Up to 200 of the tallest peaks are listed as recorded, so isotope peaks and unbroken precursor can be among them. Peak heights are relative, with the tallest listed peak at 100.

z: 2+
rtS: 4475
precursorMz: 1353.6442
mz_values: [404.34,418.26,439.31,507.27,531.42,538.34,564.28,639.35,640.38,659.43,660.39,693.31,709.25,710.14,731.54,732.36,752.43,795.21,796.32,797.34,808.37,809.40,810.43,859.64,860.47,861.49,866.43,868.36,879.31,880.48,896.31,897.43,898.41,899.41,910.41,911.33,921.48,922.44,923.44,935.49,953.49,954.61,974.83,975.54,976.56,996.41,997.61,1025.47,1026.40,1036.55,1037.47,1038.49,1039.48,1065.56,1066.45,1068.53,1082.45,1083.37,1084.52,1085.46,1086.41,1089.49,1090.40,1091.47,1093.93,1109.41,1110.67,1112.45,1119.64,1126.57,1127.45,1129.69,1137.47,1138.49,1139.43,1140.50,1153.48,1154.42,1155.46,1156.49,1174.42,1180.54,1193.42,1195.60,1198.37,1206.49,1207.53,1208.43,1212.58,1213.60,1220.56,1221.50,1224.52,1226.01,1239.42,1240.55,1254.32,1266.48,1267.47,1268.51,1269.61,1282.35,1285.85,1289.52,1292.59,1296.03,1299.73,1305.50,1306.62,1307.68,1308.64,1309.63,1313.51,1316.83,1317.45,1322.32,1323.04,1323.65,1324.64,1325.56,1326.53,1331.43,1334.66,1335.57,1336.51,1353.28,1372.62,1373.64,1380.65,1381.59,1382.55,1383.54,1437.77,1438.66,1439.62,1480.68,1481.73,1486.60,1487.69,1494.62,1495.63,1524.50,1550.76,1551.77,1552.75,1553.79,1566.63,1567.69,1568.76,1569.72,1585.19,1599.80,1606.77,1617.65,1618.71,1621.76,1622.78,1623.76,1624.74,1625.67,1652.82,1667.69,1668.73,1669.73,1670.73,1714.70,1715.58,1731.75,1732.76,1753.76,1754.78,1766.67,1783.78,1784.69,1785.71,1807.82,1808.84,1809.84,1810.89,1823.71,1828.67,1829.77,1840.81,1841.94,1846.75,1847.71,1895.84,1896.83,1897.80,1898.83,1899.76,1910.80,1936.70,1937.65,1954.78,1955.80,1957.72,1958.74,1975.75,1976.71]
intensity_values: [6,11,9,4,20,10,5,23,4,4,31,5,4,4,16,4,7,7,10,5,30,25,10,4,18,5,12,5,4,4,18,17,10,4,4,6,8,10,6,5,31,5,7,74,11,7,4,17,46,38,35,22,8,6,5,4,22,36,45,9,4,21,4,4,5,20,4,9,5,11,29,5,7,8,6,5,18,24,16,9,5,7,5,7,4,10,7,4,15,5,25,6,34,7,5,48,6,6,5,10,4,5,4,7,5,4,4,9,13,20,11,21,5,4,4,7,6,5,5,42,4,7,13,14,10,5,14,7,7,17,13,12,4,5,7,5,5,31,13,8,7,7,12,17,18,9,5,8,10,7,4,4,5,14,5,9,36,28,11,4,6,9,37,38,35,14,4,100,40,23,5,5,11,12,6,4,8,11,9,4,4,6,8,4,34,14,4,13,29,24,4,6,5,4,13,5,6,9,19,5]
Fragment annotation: 439.31 [y3] | 538.34 [y4] | 639.35 [y5] | 752.43 [y6] | 866.43 [y7] | 953.49 [y8] | 1084.52 [y9] | 1212.58 [y10] | 1372.62 [y11] | 1486.60 [y12] | 1617.65 [y13] | 1731.75 [y14] | 1846.75 [y15] | 1975.75 [y16] | 418.26 [b1] | 531.42 [b2] | 660.39 [b3] | 731.54 [b4] | 860.47 [b5] | 975.54 [b6] | 1089.49 [b7] | 1220.56 [b8] | 1334.66 [b9] | 1494.62 [b10] | 1622.78 [b11] | 1753.76 [b12] | 1840.81 [b13] | 1954.78 [b14] | 935.49 [y8-18] | 1195.60 [y10-17] | 1714.70 [y14-17] | 1828.67 [y15-18] | 1829.77 [y15-17] | 1957.72 [y16-18] | 1958.74 [y16-17] | 1823.71 [b13-17] | 1306.62 [a9] | 640.38 [y5 13C] | 732.36 [b4 13C] | 861.49 [b5 13C] | 954.61 [y8 13C] | 976.56 [b6 13C] | 1085.46 [y9 13C] | 1090.40 [b7 13C] | 1213.60 [y10 13C] | 1221.50 [b8 13C] | 1373.64 [y11 13C] | 1487.69 [y12 13C] | 1495.63 [b10 13C] | 1618.71 [y13 13C] | 1623.76 [b11 13C] | 1715.58 [y14-17 13C] | 1732.76 [y14 13C] | 1754.78 [b12 13C] | 1841.94 [b13 13C] | 1847.71 [y15 13C] | 1955.80 [b14 13C] | 1976.71 [y16 13C]
Peptide call: (+304.21)-LIEAEDNMNC(+57.02)QMSNITVTYR (firm, 99%)
Bond coverage: 17 of 19 | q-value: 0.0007 | Order taken from the database: T18-R20

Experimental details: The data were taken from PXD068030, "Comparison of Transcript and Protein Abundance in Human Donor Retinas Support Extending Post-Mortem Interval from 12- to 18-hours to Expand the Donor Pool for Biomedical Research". Sample: Homo sapiens. The sample: material: retina (macular punch inferior to fovea); mixed in multiplex: post-mortem interval 12 h and 18 h, 7 donors; fraction: high pH fraction 22% acetonitrile. The proteins had been digested by trypsin. Instrument: Orbitrap Eclipse (fragmentation by CID). Fragment masses are of low resolution, good to about 0.5 m/z.